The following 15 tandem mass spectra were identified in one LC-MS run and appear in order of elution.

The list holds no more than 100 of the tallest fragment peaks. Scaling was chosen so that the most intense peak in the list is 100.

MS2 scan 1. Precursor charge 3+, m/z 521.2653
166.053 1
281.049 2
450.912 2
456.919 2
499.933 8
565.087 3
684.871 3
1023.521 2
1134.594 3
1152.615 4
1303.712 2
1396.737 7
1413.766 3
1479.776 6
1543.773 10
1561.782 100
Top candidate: EEQRPERVKPFM[Oxidation] - fairly confident
Theoretical neutral mass: 1560.7719 Da
Error: +1.4 ppm
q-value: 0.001
Fragment ions:
y1 166.053
parent-CH4SO+++ 499.933
b9-H2O 1134.594
b9 1152.615
y10 1303.712
b11 1396.737
parent 1561.782

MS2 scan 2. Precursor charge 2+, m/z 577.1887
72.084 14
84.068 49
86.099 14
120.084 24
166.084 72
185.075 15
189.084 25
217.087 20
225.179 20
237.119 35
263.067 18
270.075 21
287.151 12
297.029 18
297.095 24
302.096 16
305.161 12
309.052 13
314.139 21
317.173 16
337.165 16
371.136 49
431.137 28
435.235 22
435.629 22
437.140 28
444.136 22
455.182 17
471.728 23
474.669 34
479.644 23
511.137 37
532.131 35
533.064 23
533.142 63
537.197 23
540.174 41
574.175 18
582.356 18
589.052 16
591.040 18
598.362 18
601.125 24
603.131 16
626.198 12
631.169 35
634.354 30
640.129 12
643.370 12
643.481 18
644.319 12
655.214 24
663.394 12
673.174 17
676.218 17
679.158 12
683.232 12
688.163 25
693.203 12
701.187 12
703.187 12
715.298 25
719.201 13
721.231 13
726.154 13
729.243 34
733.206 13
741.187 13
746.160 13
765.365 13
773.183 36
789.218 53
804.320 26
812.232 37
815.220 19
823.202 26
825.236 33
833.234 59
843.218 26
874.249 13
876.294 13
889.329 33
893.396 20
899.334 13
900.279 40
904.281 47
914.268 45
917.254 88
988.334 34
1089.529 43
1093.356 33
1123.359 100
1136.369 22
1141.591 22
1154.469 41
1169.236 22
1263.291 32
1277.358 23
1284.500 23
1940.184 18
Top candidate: YECDDCGMAF - fairly confident
Theoretical neutral mass: 1152.3562 Da
Error: +5.7 ppm
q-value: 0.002
Fragment ions:
y1 166.084
y2 237.119
b4 511.137
b5 626.198
y8-H2O 843.218
b8 917.254

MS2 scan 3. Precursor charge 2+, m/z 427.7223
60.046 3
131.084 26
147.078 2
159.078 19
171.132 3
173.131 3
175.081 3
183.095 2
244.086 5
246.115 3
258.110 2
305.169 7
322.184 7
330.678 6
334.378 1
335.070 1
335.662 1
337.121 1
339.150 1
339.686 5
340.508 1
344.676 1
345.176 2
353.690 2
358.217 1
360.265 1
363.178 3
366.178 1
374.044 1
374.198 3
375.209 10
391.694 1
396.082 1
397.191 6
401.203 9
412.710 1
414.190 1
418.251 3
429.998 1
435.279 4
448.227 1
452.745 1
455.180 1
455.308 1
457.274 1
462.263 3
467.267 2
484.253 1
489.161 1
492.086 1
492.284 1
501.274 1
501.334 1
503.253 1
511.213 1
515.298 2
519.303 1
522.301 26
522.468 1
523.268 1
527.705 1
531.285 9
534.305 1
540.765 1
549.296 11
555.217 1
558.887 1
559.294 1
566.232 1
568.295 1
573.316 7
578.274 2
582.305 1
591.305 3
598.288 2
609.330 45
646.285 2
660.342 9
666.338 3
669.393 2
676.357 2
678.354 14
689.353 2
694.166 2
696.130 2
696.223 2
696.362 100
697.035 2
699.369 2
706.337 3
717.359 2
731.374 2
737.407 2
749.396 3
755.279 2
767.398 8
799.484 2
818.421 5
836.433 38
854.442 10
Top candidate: SASSSIRF - confident
Theoretical neutral mass: 853.4294 Da
Error: +0.8 ppm
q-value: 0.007
Fragment ions:
a1 60.046
a2 131.084
b2 159.078
y5++ 305.169
y2 322.184
y6-H2O++ 339.686
b7++ 345.176
y4 522.301
y5 609.330
y6-H2O 678.354
b7 689.353
y6 696.362
y7-H2O 749.396
y7 767.398
parent 854.442

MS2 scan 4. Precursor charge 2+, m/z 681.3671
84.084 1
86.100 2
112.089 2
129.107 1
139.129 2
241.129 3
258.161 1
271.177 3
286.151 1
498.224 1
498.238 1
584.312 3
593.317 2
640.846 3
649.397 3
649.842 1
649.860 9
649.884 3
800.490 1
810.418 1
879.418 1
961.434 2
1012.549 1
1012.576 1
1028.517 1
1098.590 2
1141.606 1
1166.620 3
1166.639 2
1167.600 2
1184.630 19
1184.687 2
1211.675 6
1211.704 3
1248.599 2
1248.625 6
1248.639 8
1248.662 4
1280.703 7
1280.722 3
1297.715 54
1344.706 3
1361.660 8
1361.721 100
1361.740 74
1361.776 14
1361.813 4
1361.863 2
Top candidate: REM[Oxidation]EALQSLRL - fairly confident
Theoretical neutral mass: 1360.7133 Da
Error: +4.7 ppm
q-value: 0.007
Fragment ions:
imm R-NH3 112.089
a2 258.161
y2-NH3 271.177
b2 286.151
b4-CH4SO 498.224
y7 800.490
b7-CH4SO 810.418
b8 961.434
y9-CH4SO 1012.576
y10-CH4SO 1141.606
b10-CH4SO 1166.620
parent 1361.721

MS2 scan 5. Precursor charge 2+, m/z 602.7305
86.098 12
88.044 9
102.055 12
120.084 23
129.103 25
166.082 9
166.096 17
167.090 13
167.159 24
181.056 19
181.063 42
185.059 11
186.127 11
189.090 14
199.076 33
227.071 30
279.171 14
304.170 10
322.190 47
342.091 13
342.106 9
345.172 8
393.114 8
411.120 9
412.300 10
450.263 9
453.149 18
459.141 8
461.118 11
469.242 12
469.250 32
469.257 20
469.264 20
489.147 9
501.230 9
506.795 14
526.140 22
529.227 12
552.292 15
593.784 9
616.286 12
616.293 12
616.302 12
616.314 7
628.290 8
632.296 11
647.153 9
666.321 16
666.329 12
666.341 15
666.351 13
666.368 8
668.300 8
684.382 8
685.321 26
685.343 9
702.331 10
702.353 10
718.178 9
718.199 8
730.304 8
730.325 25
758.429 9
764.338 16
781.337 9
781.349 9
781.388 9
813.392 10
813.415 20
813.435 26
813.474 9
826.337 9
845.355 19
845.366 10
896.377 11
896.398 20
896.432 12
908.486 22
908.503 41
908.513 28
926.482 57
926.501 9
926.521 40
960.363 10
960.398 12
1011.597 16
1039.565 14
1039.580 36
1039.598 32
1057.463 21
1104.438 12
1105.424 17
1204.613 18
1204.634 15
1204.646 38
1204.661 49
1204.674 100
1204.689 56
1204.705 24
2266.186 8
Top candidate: EDDDNM[Oxidation]FRF - fairly confident
Theoretical neutral mass: 1203.4503 Da
Error: -3.2 ppm
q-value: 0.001
Fragment ions:
a1 102.055
y1 166.082
b2-H2O 227.071
y2 322.190
b3-H2O 342.091
y3 469.257
y4-CH4SO 552.292
y4 616.293
y5-CH4SO 666.341
b6-H2O 718.199
y5 730.325
y6 845.366
y7-CH4SO 896.398
y7 960.398

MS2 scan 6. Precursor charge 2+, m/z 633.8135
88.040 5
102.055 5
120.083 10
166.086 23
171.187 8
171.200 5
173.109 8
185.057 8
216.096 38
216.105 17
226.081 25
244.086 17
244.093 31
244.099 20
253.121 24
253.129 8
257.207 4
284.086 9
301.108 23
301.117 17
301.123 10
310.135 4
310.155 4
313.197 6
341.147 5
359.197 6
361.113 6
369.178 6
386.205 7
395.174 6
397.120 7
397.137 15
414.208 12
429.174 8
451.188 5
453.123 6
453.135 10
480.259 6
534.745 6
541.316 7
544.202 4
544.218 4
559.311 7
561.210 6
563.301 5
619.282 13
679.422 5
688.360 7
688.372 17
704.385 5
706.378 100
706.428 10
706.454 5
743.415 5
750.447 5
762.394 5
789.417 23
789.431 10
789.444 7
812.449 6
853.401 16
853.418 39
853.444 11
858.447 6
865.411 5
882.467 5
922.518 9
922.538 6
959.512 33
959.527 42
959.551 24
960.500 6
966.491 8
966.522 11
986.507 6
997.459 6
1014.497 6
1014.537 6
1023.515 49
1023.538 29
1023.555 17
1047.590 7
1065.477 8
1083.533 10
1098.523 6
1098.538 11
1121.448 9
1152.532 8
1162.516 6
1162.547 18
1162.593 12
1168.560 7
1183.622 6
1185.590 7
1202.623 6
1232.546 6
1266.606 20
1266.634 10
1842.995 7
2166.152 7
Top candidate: NEGLM[Oxidation]PRSLSF - confident
Theoretical neutral mass: 1265.6074 Da
Error: +4.0 ppm
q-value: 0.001
Fragment ions:
imm E 102.055
imm F 120.083
y1 166.086
a2 216.096
b2-H2O 226.081
b2 244.093
y2 253.121
b3-NH3 284.086
b3 301.117
a4 386.205
b4 414.208
int PRSLS 541.316
b5-NH3 544.202
y6-H2O 688.372
y6 706.378
y7-CH4SO 789.431
y7 853.418
y9-CH4SO 959.527
y8 966.522
a9 986.507
b9-NH3 997.459
b9 1014.497
y9 1023.538
b10-H2O 1083.533
y10 1152.532
parent 1266.606

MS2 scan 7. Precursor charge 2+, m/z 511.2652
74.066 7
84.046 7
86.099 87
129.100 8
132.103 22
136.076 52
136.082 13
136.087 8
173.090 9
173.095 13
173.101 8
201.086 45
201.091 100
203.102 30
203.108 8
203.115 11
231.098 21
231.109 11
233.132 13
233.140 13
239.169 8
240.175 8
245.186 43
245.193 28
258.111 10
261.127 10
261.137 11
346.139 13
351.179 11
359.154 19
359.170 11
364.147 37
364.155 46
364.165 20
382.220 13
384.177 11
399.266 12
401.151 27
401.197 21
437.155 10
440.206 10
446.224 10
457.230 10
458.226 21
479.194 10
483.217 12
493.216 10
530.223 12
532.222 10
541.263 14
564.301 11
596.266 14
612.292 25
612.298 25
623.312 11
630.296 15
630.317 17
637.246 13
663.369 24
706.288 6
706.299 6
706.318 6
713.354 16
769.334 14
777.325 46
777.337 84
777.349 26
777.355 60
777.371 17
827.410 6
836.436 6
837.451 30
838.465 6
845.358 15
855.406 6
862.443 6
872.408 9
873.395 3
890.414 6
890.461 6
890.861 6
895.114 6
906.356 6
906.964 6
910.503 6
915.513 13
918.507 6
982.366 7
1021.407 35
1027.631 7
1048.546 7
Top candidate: TEQVTAM[Oxidation]LL - confident
Theoretical neutral mass: 1020.5161 Da
Error: -0.3 ppm
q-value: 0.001
Fragment ions:
imm E-H2O 84.046
imm L/I 86.099
y1 132.103
a2 203.102
b2 231.098
y2 245.186
b3 359.154
y4-CH4SO 399.266
b4-H2O 440.206
b4 458.226
b5-H2O 541.263
y5 564.301
b6-H2O 612.298
b6 630.317
y6 663.369
b7-CH4SO 713.354
b7 777.349
a8 862.443
b8-H2O 872.408
b8-NH3 873.395
b8 890.414

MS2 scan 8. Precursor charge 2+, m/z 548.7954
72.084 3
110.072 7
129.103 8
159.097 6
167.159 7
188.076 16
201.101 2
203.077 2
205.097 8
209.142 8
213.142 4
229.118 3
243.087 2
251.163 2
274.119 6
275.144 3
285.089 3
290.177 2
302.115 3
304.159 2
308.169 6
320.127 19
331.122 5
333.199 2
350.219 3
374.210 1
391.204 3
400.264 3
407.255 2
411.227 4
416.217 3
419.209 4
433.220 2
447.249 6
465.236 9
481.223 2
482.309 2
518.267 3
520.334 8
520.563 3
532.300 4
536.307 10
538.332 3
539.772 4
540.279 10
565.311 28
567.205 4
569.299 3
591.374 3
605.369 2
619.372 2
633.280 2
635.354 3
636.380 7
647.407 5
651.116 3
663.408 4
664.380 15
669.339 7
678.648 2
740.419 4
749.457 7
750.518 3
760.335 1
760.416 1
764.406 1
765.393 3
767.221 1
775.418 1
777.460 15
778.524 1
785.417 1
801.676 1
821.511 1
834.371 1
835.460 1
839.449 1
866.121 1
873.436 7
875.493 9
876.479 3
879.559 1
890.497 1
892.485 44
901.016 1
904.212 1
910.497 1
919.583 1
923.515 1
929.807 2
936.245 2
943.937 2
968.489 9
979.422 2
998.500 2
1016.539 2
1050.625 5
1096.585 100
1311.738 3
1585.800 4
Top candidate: KEGIHVLDW - confident
Theoretical neutral mass: 1095.5713 Da
Error: +4.5 ppm
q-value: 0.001
Fragment ions:
imm H 110.072
y1 205.097
y2-H2O 302.115
int GIH 308.169
y2 320.127
int IHV 350.219
b4-NH3 411.227
y3 433.220
parent-NH3++ 540.279
b5 565.311
a6 636.380
b6 664.380
y5 669.339
b7-NH3 760.416
y6-H2O 764.406
b7 777.460
y7 839.449
b8-NH3 875.493
b8 892.485
y8 968.489
parent 1096.585

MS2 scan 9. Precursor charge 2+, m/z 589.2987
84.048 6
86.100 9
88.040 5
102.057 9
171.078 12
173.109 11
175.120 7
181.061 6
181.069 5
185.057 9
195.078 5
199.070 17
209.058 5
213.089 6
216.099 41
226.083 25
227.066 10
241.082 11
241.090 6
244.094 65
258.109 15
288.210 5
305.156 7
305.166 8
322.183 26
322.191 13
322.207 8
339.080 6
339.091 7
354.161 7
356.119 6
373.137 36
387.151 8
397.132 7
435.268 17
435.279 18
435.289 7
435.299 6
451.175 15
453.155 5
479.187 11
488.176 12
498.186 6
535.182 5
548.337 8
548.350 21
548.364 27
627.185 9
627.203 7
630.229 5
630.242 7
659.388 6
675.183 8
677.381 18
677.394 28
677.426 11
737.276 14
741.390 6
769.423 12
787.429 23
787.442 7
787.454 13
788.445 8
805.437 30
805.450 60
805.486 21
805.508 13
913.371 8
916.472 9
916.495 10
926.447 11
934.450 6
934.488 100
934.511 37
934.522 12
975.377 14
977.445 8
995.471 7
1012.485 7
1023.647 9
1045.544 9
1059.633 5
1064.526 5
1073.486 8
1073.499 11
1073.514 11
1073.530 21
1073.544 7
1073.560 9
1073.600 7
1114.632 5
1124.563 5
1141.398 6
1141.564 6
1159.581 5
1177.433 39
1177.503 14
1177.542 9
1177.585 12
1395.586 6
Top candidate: NEEQELLRF - confident
Theoretical neutral mass: 1176.5775 Da
Error: +4.5 ppm
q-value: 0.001
Fragment ions:
imm E 102.057
a2 216.099
b2-H2O 226.083
b2-NH3 227.066
b2 244.094
y2-NH3 305.156
y2 322.191
b3-NH3 356.119
b3 373.137
int EEQ 387.151
y3 435.268
y4 548.350
b5 630.242
y5-H2O 659.388
y5 677.394
y6-H2O 787.442
y6-NH3 788.445
y6 805.450
y7-H2O 916.495
y7 934.488
b8-NH3 995.471
b8 1012.485
y8-H2O 1045.544
parent 1177.585

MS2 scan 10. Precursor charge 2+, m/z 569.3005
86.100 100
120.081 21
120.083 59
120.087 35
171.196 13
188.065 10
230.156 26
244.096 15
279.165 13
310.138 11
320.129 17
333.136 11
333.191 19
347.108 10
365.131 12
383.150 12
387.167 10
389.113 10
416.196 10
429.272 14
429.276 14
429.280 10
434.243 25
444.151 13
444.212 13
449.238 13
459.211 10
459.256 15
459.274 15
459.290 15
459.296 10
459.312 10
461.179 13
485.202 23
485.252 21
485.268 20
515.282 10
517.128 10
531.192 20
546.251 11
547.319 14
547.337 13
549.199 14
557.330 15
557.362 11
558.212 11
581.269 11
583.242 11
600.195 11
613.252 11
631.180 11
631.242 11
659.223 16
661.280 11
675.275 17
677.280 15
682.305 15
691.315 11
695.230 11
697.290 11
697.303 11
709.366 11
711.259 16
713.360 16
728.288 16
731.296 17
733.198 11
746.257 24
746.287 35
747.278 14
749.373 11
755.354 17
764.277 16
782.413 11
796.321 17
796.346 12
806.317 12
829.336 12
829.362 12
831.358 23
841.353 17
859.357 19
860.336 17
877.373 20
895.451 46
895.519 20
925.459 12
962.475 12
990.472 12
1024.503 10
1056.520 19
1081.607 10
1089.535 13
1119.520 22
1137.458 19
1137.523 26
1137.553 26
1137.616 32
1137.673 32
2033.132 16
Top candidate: IENSFITKW - fairly confident
Theoretical neutral mass: 1136.5866 Da
Error: -0.1 ppm
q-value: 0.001
Fragment ions:
imm F 120.081
y2 333.191
y3 434.243
b4 444.212
y4 547.319
y7 895.451
y8 1024.503

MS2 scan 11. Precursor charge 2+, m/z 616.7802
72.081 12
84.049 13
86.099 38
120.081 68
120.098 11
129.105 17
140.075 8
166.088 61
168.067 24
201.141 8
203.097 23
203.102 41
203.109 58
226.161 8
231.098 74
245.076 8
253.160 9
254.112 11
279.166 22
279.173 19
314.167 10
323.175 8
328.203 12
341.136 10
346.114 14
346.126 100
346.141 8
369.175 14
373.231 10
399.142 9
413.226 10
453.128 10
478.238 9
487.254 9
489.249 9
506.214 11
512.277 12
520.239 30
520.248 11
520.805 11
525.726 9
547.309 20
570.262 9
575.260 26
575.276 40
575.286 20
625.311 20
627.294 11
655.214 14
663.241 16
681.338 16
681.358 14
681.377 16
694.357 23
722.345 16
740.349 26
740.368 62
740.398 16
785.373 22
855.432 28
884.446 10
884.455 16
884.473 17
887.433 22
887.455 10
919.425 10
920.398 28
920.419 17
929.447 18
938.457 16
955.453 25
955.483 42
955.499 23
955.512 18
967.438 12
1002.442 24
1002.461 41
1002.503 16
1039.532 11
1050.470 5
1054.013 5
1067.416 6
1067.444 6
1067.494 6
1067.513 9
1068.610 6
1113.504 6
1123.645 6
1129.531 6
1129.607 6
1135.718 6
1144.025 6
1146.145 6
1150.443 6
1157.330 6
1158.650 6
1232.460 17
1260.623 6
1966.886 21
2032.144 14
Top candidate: TEDFPKDSFF - confident
Theoretical neutral mass: 1231.5397 Da
Error: +5.0 ppm
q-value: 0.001
Fragment ions:
imm F 120.081
y1 166.088
a2 203.102
b2 231.098
b3 346.126
int FPK 373.231
int KDSF 478.238
b9-NH3++ 525.726
int PKDSF 575.286
y5-H2O 625.311
y6-H2O 722.345
y6 740.368
y7 887.433
b8 920.398
y8 1002.461
y9-H2O 1113.504

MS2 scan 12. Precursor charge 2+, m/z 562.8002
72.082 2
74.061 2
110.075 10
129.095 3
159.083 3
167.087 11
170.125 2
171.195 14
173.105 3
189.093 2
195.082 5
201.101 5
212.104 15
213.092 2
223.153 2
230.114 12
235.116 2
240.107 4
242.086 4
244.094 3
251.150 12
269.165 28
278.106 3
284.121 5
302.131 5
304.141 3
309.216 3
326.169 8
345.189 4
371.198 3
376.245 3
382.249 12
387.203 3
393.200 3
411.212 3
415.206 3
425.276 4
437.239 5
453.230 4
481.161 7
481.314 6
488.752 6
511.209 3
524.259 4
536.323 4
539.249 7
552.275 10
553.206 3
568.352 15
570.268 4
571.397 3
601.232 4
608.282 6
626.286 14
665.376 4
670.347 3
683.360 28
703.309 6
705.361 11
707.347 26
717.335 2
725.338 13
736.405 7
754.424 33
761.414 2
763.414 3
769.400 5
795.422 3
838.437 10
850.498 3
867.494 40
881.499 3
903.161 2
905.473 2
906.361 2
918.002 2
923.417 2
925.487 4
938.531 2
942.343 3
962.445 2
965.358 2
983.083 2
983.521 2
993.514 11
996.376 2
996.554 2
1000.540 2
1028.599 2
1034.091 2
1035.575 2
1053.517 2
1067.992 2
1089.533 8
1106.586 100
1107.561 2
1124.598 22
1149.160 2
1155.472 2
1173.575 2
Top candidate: QELADSVLHL - confident
Theoretical neutral mass: 1123.5873 Da
Error: -1.3 ppm
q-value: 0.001
Fragment ions:
imm V 72.082
imm H 110.075
a2 230.114
b2-H2O 240.107
y2-H2O 251.150
y2 269.165
b3 371.198
y3 382.249
y4 481.314
b9-NH3++ 488.752
b5-H2O 539.249
y5 568.352
b6-H2O 626.286
y6-H2O 665.376
b7-H2O 725.338
y7-H2O 736.405
y7 754.424
b8-H2O 838.437
y8 867.494
b9 993.514
y9 996.554
parent 1124.598

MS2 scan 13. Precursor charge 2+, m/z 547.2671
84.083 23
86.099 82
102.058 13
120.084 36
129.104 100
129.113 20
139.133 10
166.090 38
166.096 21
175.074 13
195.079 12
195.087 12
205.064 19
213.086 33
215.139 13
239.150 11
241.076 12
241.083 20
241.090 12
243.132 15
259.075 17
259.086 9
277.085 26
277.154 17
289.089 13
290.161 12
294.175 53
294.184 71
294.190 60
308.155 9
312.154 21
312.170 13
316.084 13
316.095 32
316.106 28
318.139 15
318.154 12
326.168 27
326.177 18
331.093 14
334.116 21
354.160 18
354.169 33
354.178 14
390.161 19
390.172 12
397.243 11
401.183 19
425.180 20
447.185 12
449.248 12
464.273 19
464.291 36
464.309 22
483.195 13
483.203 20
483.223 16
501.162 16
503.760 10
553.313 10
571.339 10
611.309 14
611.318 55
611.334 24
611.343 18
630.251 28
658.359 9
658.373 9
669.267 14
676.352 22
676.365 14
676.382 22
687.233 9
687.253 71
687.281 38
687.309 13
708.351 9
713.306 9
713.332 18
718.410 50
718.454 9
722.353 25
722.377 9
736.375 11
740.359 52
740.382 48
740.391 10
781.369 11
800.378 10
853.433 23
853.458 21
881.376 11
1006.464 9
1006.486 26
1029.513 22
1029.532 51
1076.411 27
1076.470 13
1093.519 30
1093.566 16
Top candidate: [Gln->pyro-Glu]-QEIEM[Oxidation]GLKF - confident
Theoretical neutral mass: 1092.5161 Da
Error: +3.2 ppm
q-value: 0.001
Fragment ions:
imm K-NH3 84.083
imm L/I 86.099
imm E 102.058
imm F 120.084
y1 166.090
a2 213.086
b2 241.083
y2-NH3 277.154
y2 294.184
int M[Oxidation]GL 318.154
a3 326.168
b3 354.169
int IEM[Oxidation] 390.172
y4 464.291
b4 483.203
y8-NH3++ 483.223
y5 611.318
b5 630.251
b6-H2O 669.267
y6-CH4SO 676.365
b6 687.253
y6-H2O 722.353
y6 740.359
b7 800.378
y7 853.458
parent 1093.519

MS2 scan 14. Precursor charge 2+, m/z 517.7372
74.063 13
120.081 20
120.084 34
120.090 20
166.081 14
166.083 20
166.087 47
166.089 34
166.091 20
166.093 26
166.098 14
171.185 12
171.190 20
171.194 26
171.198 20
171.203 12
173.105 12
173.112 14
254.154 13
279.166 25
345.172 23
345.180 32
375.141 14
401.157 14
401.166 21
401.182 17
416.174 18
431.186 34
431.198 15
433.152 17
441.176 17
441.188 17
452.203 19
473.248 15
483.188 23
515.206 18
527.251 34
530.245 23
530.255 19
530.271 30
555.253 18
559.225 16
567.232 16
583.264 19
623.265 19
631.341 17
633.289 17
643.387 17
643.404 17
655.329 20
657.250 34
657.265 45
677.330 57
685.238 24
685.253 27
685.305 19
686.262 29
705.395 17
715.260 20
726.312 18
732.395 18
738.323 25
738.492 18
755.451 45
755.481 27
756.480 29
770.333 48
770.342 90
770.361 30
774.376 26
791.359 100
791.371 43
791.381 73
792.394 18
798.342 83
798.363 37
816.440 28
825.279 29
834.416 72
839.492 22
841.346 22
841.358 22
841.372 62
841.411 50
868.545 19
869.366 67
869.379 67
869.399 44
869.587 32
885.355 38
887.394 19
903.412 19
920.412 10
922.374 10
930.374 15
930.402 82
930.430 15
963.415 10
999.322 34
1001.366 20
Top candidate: MENTFFVF - fairly confident
Theoretical neutral mass: 1033.4579 Da
Error: +1.9 ppm
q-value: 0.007
Fragment ions:
imm T 74.063
imm F 120.081
y1 166.087
b3 375.141
b5 623.265
b6 770.333
y6 774.376
b7 869.379
y7 903.412

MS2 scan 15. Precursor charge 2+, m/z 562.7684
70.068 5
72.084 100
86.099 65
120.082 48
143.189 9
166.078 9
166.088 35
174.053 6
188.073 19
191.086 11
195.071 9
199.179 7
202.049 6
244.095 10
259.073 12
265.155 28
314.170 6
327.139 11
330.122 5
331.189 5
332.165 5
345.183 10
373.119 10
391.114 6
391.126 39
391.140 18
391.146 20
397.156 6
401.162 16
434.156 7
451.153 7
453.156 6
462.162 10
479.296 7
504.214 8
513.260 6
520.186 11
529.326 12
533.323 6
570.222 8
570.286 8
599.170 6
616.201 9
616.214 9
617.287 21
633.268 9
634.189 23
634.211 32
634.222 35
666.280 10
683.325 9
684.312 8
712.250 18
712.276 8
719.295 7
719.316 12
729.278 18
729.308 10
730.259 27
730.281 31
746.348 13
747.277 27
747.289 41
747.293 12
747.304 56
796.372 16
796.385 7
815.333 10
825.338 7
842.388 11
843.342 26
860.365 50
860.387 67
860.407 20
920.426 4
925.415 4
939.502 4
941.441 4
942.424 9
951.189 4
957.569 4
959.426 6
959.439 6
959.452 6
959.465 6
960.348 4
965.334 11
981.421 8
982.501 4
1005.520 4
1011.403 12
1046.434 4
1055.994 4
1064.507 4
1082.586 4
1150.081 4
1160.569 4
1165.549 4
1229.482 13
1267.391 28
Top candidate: NEM[Oxidation]AGDILVF - confident
Theoretical neutral mass: 1123.5220 Da
Error: +0.3 ppm
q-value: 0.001
Fragment ions:
imm L/I 86.099
imm F 120.082
y1 166.088
b2 244.095
y2 265.155
b3-H2O 373.119
b3 391.126
b4 462.162
b6-CH4SO 570.222
b6-H2O 616.201
b6 634.211
a7 719.295
b7-H2O 729.278
b7-NH3 730.281
b7 747.293
b8-CH4SO 796.385
b8-H2O 842.388
b8-NH3 843.342
b8 860.387
b9-H2O 941.441
b9-NH3 942.424
b9 959.452

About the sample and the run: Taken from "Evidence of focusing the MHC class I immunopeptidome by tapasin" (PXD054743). Sample origin: Homo sapiens. Non-denaturing cell lysis, MHC class I immunoaffinity purification with pan-HLA class I antibody W6/32, acid elution of peptides, fractionation into 9 peptide pools per line; DDA on a SCIEX TripleTOF 5600+. Recorded for this sample: strain: LCL 721.220; material: B-lymphoblast cell line; genotype: HLA-B*44:05 W147A mutant with tapasin; extract: MHC class I immunoaffinity purified peptides, acid eluted; fraction: 4. Prep note: protease digestion skipped. Instrument | TripleTOF 5600.